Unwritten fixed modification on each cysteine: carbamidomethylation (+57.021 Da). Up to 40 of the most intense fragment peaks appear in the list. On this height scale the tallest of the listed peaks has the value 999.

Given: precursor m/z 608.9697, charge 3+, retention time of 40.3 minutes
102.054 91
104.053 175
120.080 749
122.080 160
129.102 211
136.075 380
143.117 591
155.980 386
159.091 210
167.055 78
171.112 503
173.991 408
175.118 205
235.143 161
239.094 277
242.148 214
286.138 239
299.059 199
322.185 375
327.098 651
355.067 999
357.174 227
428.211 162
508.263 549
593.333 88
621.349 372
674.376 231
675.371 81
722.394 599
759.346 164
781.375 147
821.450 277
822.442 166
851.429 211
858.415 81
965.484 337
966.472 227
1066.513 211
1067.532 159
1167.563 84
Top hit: VAAVDAMTTNETLWFR [99%]
Mods: none
Formula: C81H125N21O25S
Theoretical neutral mass: 1823.8876 Da
Backbone bonds with an ion: 10 of 15
Protein: Chemotaxis protein methyltransferase 1 (cheR1, Q9KQ06)
Precursor neutral mass: 1823.887 Da
Order taken from the database: V1-A2, V4-M7
Annotation:
102.054 91 E immonium
104.053 175 M immonium
120.080 749 F immonium
122.080 160 ?
129.102 211 ?
136.075 380 ?
143.117 591 a(2)
155.980 386 ?
159.091 210 W immonium
167.055 78 ?
171.112 503 b(2)
173.991 408 ?
175.118 205 y(1)
235.143 161 ?
239.094 277 ?
242.148 214 b(3)
286.138 239 int(AVD)
299.059 199 ?
322.185 375 y(2)
327.098 651 ?
355.067 999 ?
357.174 227 int(AAVD)
428.211 162 ?
508.263 549 y(3)
593.333 88 ?
621.349 372 y(4)
674.376 231 ?
675.371 81 ?
722.394 599 y(5)
759.346 164 ?
781.375 147 ?
821.450 277 ?
822.442 166 ?
851.429 211 y(6)
858.415 81 ?
965.484 337 y(7)
966.472 227 ?
1066.513 211 ?
1067.532 159 ?
1167.563 84 y(9)

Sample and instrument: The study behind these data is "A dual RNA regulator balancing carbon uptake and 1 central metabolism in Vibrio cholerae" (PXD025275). The material is from Vibrio cholerae O1 biovar El Tor str. N16961. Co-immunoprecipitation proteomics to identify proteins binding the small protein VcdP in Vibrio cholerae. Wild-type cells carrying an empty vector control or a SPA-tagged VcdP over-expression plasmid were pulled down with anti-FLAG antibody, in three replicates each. Digestion protease: trypsin. Tandem mass spectra were obtained on Q Exactive Plus by means of HCD fragmentation.